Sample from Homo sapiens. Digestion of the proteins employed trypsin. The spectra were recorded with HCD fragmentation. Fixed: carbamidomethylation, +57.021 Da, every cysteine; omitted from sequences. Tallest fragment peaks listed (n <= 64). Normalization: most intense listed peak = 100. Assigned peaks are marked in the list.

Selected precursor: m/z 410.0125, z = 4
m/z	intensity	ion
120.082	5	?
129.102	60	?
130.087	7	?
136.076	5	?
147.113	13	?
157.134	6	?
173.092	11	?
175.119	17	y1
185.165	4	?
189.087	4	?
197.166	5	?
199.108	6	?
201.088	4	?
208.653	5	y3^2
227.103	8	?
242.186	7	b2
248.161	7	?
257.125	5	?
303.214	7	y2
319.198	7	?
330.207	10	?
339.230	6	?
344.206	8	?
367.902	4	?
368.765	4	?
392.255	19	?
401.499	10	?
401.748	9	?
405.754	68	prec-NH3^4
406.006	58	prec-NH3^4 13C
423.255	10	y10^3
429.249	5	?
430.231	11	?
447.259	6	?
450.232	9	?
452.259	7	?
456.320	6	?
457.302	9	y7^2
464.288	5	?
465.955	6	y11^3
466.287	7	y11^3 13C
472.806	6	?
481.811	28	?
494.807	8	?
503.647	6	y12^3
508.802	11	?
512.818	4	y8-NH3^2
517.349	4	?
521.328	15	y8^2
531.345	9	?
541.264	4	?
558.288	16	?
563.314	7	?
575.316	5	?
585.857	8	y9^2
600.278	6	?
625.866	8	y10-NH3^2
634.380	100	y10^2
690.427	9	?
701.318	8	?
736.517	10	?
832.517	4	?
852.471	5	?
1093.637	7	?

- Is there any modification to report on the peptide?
  No modification to report.

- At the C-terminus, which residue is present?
  That is arginine (R).

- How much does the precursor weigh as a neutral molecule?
  Evaluating 4 × (m/z − 1.00728) gives 1636.021 Da.

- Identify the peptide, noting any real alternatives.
  KLKPEQIRVEIKR - 99%

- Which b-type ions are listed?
  b2.

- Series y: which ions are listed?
  y1, y2, y3, y7, y8, y9, y10, y11 and y12.

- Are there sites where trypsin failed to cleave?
  missed=3; after K1, R8 and K12.